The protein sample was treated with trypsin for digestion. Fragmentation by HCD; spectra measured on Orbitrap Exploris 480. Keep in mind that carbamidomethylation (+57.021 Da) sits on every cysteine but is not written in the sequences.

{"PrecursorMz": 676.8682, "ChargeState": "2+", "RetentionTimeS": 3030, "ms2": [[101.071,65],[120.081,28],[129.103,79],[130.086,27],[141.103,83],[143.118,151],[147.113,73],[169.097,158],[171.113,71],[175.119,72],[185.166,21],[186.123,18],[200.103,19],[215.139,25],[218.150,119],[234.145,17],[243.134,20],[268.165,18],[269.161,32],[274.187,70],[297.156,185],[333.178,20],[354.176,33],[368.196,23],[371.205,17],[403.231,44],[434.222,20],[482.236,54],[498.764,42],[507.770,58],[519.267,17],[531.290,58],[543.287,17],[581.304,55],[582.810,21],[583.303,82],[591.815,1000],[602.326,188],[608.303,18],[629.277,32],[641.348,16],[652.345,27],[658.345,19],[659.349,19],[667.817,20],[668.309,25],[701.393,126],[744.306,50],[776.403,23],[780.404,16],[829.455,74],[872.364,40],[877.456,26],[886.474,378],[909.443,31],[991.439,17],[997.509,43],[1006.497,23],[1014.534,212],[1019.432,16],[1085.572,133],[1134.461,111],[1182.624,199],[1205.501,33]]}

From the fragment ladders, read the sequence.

Precursor at m/z 676.8682 and 2+, hence neutral mass 1351.722 Da.

In the y series, reading runs from the C-terminus and begins at water plus a proton (19.018):
y1 175.119: +156.101 = R
y2 274.187: +99.068 = V
y3 403.231: +129.044 = E
y4 531.290: +128.059 = Q
y5 602.326: +71.036 = A
y6 701.393: +99.067 = V
y7 829.455: +128.062 = Q
y8 886.474: +57.019 = G
y9 1014.534: +128.060 = Q
y10 1085.572: +71.038 = A
y11 1182.624: +97.052 = P
End of the y ladder to MH+: 170.11 = a gap that may be A + V, or G + L/I (this step gives no order)

b fragments, read from the N-terminus, starting with one proton (1.007):
b2 171.113: +170.106 = a gap that may be A + V, or G + L/I (this step gives no order)
b3 268.165: +97.052 = P
b? 652.345: +384.180 = a stretch that the mass alone does not identify

Reading, N- to C-terminus: [170.106]PAQGQVAQEVR (unresolved stretches are given as masses).

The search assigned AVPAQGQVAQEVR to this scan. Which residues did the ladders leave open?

Gap 170.106 -> AV (170.106)
The whole peptide comes to 1351.721 Da, against 1351.722 measured.

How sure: 99%
Fragment ions:
101.07  Imm-Q
141.10  internal-PA-CO
143.12  a2
169.10  internal-PA
171.11  b2
175.12  y1
200.10  internal-AQ
268.17  b3
274.19  y2
297.16  internal-PAQ
354.18  internal-PAQG
403.23  y3
482.24  internal-PAQGQ
498.76  y9-H2O++
507.77  y9++
531.29  y4
543.29  y10++
581.30  internal-PAQGQV
582.81  y11-H2O++
583.30  y11-NH3++
591.82  y11++
602.33  y5
641.35  y12++
652.35  b7
701.39  y6
829.46  y7
886.47  y8
997.51  y9-NH3
1014.53  y9
1085.57  y10
1182.62  y11
Apparently also in the isolation window: RGNWDDQFDAK, 2+, precursor 676.31. Ions: y1 147.11, y2 218.15, y3 333.18, y5 608.30, b5 629.28, b6 744.31, b7 872.36, b8 1019.43, b9 1134.46, b10 1205.50